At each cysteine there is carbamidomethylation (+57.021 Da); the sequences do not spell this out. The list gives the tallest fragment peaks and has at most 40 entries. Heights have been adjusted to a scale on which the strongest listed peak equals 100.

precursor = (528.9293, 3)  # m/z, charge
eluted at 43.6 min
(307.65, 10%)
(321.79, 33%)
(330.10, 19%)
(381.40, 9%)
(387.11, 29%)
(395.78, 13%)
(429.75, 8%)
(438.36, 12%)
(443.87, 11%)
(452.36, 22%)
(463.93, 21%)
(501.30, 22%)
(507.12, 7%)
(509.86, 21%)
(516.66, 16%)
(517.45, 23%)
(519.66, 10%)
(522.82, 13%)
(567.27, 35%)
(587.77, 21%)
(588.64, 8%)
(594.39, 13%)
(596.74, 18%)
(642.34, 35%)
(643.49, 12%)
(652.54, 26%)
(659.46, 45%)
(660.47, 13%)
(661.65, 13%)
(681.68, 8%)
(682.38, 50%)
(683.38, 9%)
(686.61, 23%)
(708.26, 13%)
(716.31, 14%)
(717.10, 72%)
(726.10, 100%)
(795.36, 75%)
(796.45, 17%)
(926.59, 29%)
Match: K[+6.0201]EEEHMIDWVEK[+6.0201] (confidence 0.99)
Modified residues: a heavy SILAC label on K1 and a heavy SILAC label on K12
Calculated monoisotopic mass: 1583.7693 Da
Precursor mass error: -2.0 ppm
Protein's organism: Mus musculus
Order taken from the database: E4-H5, V10-E11
Fragment ions:
m/z 330.10: b5^2+
m/z 381.40: y3
m/z 395.78: b6^2+
m/z 452.36: b7^2+
m/z 463.93: y7^2+
m/z 509.86: b8^2+
m/z 567.27: y4
m/z 596.74: y9^2+
m/z 642.34: b5-17
m/z 643.49: b5-17 isotope
m/z 652.54: b10^2+ or y10-18^2+
m/z 659.46: b5
m/z 660.47: b5 isotope
m/z 682.38: y5
m/z 683.38: y5 isotope
m/z 717.10: b11^2+
m/z 726.10: y11^2+
m/z 795.36: y6
m/z 796.45: y6 isotope
m/z 926.59: y7

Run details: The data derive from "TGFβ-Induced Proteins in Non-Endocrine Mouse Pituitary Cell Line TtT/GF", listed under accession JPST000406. The sample originates from Mus musculus. TtT/GF cells SILAC-labelled (light Arg/Lys vs 13C6 Arg/Lys); vehicle (light) mixed with TGFβ or SB431542 (heavy) samples; proteins fractionated into about 24 fractions; LC-MS/MS on LTQ Orbitrap. Conditions of this sample: strain: TtT/GF; material: cultured cells; silac mix: vehicle (light) and TGFβ (heavy); fraction: fraction 4. Digestion enzyme: trypsin. The experiment used LTQ Orbitrap as its mass spectrometer. Fragment m/z values are accurate only to about 0.5.